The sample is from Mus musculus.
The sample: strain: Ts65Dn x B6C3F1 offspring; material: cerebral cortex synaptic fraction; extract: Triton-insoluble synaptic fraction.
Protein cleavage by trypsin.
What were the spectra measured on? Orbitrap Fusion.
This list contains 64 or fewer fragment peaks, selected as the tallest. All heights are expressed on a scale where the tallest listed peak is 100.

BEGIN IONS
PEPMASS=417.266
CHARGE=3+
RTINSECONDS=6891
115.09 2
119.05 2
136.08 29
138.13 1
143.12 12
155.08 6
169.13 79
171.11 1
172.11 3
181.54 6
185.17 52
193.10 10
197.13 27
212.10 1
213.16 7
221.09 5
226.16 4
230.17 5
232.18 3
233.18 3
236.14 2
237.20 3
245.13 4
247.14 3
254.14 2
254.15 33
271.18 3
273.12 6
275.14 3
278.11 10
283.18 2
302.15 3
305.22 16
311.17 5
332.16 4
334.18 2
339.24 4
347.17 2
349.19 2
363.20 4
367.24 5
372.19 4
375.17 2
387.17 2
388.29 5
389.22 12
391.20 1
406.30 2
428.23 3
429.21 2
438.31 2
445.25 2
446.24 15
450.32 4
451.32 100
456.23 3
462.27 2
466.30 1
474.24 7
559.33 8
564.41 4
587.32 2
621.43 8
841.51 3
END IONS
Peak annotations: y(1) = 451.32, y(2) = 564.41, y(3) = 621.43, y(5) = 841.51, b(2) = 213.16, b(5) = 466.30, a(2) = 185.17, a(5) = 438.31, internal PVG = 254.15, internal GYG = 278.11, internal YGI = 334.18, internal GYGI = 391.20, internal PVGYG = 474.24, internal PVGYGI = 587.32, Y immonium = 136.08, whole tag = 305.22
Potential peptides: {"LVPVGYGIK(tmtpro)": "firm"}
Elemental formula: C54[13C]7H101N11[15N]2O14 | Order not shown by the fragments: L1-V2, P3-V4